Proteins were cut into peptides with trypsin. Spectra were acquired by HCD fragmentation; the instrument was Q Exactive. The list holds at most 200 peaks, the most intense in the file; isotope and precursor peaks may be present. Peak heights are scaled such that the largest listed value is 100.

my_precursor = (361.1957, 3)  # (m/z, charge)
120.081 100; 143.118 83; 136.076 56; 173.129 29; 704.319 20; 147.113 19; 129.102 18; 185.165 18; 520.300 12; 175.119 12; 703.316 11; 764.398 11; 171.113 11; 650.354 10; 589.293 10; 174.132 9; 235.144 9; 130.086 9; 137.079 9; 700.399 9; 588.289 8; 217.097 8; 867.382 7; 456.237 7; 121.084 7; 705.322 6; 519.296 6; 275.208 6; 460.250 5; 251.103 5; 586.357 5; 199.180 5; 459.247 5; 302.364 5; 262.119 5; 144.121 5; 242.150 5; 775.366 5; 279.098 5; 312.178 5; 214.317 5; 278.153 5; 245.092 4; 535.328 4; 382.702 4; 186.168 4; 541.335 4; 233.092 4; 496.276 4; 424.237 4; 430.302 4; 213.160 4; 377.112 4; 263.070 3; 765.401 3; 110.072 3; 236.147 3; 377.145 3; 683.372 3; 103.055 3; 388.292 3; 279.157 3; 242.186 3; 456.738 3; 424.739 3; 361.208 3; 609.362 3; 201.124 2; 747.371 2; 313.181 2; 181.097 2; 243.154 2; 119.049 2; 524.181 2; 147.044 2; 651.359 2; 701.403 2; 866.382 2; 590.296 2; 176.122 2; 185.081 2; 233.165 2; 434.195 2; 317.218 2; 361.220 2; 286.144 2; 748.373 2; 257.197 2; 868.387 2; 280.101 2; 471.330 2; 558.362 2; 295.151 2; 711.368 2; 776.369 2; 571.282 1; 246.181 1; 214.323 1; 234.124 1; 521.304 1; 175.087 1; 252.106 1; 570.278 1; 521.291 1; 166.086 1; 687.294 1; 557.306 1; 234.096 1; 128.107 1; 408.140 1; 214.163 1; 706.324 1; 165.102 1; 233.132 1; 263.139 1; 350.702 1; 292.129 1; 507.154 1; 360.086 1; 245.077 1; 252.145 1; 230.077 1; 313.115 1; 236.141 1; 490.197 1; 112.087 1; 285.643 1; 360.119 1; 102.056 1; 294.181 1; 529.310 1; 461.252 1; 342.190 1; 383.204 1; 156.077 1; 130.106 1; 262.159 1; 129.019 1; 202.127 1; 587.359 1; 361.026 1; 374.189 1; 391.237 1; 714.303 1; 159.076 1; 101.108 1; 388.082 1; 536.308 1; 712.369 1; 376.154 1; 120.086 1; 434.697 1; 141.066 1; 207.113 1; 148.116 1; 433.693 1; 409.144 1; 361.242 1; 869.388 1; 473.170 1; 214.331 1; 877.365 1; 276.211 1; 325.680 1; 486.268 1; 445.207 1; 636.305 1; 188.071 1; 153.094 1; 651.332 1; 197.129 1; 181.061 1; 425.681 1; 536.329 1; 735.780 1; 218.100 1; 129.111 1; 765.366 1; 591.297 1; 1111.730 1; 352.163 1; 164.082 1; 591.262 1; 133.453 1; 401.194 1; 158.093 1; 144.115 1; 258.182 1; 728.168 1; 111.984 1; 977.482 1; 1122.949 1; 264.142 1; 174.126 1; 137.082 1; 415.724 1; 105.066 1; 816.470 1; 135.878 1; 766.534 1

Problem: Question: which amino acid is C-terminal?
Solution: K (lysine).

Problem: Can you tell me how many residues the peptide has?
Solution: 9 residues long.

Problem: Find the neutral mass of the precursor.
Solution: 1080.565 Da. Working: subtract the proton mass 1.00728 from the m/z, then multiply by 3.

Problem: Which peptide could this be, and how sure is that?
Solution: GLFNDM(ox)IKK
ID confidence: high, 99%
Other possibilities: none

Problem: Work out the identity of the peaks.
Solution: 101.108 Imm-K; 120.081 Imm-F; 121.084 Imm-F 13C; 129.102 y1-H2O; 130.086 y1-NH3; 130.106 y1-H2O 13C; 143.118 a2; 144.121 a2 13C; 147.113 y1; 148.116 y1 13C; 171.113 b2; 230.077 int(ND); 234.124 int(FN-CO); 242.186 int(IK); 257.197 y2-H2O; 258.182 y2-NH3; 262.119 int(FN); 263.070 int(DM(ox)); 275.208 y2; 276.211 y2 13C; 325.680 y5++; 342.190 y8+++; 350.702 y6-CH4SO++; 374.189 y6-NH3++; 376.154 int(DM(ox)I); 377.112 int(NDM(ox)); 377.145 int(FND); 382.702 y6++; 383.204 y6++ 13C; 388.292 y3; 424.237 y7-CH4SO++; 424.739 y7-CH4SO++ 13C; 456.237 y7++; 456.738 y7++ 13C; 471.330 y4-CH4SO; 490.197 int(NDM(ox)I); 524.181 int(FNDM(ox)); 535.328 y4; 536.329 y4 13C; 586.357 y5-CH4SO; 587.359 y5-CH4SO 13C; 650.354 y5; 651.359 y5 13C; 700.399 y6-CH4SO; 701.403 y6-CH4SO 13C; 747.371 y6-NH3; 748.373 y6-NH3 13C; 764.398 y6; 765.401 y6 13C
Probable co-eluting peptide: IVYDEFHR (3+), giving 175.119 y1; 213.160 b2; 312.178 y2; 459.247 y3; 588.289 y4; 703.316 y5; 866.382 y6